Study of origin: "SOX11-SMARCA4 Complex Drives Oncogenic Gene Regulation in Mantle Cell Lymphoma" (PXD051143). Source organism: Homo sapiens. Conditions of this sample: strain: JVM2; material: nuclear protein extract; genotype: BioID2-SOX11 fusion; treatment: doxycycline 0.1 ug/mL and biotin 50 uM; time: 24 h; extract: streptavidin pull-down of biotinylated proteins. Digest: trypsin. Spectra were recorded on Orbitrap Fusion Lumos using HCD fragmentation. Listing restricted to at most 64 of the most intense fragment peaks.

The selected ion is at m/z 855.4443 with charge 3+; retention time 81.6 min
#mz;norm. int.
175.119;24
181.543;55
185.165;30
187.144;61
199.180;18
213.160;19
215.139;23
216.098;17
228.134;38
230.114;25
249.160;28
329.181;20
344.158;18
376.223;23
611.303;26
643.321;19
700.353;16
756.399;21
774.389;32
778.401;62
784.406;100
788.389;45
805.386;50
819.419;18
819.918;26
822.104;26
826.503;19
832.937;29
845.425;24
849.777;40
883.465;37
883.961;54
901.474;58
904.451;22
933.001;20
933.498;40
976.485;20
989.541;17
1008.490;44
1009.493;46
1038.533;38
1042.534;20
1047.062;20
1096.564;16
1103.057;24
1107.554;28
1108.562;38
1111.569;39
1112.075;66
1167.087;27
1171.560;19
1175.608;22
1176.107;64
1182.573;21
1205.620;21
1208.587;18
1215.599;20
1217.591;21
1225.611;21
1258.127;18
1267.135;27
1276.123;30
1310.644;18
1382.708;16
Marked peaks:
  1112.075 y19++ isotope
  187.144 a2+
  901.474 y7+
  883.961 y15++ isotope
  788.389 y6+
  933.498 y16++ isotope
  849.777 parent-NH3+++
  1111.569 y19++
  1038.533 y8+
  883.465 y15++
  1167.087 y20-NH3++
  819.918 y14++ isotope
  175.119 y1+
  1103.057 y19-NH3++
  215.139 b2+
  1175.608 y20++
  1042.534 b9+
  933.001 y16++
  1047.062 y18++
  1310.644 y11+
  819.419 y14++
  989.541 y17++
  700.353 b6+
Plausible peptides:
1) TLQEDLVKDVLSNAHIQNELER, 90%
Modifications: none | Chemical formula: C109H182N32O39 | Calculated mass: 2563.3242 Da | Error: -5.1 ppm | Explained intensity: 38% | Bond coverage: 13 of 21 | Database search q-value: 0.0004 | Stretches of unproven order: T1-L2, V10-L11, S12-A14, Q17-E21